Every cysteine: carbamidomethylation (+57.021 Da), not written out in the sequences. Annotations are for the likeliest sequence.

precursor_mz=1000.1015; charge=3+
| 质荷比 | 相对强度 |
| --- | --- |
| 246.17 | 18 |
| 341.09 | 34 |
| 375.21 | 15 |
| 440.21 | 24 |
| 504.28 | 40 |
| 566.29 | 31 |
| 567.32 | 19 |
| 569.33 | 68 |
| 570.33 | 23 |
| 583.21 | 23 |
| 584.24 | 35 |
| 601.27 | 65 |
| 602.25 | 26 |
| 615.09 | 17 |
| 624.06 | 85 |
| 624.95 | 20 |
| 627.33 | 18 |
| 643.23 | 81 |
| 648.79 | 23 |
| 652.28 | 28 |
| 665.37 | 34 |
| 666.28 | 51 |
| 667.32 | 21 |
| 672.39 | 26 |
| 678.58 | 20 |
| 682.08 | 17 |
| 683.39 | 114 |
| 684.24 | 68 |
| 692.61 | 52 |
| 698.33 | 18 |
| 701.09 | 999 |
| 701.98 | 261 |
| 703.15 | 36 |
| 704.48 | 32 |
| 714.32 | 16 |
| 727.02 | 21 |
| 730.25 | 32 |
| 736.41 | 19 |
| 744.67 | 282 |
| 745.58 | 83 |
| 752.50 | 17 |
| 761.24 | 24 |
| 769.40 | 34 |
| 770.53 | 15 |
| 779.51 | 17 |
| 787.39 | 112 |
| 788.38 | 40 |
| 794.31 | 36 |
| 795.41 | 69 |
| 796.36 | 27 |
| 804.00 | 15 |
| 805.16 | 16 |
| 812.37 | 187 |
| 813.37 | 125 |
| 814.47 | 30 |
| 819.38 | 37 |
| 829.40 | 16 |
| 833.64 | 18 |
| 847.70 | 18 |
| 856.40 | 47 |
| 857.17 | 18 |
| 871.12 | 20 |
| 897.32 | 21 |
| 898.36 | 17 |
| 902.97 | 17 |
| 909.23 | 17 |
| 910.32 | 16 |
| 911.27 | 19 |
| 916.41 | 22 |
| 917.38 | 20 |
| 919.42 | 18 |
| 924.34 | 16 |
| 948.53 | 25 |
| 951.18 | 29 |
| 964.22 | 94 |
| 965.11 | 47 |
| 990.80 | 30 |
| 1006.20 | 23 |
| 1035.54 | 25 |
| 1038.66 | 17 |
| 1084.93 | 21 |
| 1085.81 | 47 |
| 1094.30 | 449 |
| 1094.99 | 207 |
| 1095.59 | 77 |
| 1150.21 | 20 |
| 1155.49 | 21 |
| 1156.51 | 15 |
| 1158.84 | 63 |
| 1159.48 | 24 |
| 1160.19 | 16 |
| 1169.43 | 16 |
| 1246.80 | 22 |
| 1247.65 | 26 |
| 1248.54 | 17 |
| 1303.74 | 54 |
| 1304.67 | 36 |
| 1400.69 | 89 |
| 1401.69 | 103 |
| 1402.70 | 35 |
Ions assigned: {"y4": 504.28, "y6": 704.48, "y7": 819.38, "y8": 948.53, "y9": 1035.54, "y11": 1246.80, "y11^2": 624.06, "y13": 1400.69, "y13^2": 701.09, "y14^2": 744.67, "y21^2": 1094.30, "y22^2": 1158.84, "b3": 341.09, "b5": 584.24, "b6": 683.39, "b7": 812.37, "b6-H2O": 665.37, "b6-NH3": 666.28, "b7-NH3": 795.41, "b6-NH3 iso1": 667.32, "b7-NH3 iso1": 796.36, "b7 iso1": 813.37}
Ranked matches:
- ENPDQVEPEDGSDVSPGPNSEDSIEEVK, very strong, 99%
Modifications: none
Molecular formula: C122H188N32O56
Calculated mass: 2997.2847 Da
Precursor error: -0.7 ppm
Matched intensity: 50%
Cleavages seen: 12 of 27
Protein match: Isoform 3 of Ligand-dependent corepressor (LCOR, Q96JN0-3)
Protein's organism: Homo sapiens
Measured neutral mass: 2997.283 Da
Order not shown by the fragments: E1-P3, D4-Q5, P8-V14, P16-G17, P18-N19, S23-I24, E25-K28

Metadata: The sample material stems from Homo sapiens. Experimental condition: strain: HEK293 Flp-In T-REx; material: centrosome-nucleus complexes; extract: streptavidin pull-down (BioID). Proteins were digested with trypsin. Precursors were fragmented using CID; instrument: Orbitrap Fusion. The fragment scans are low resolution (about ±0.5 m/z).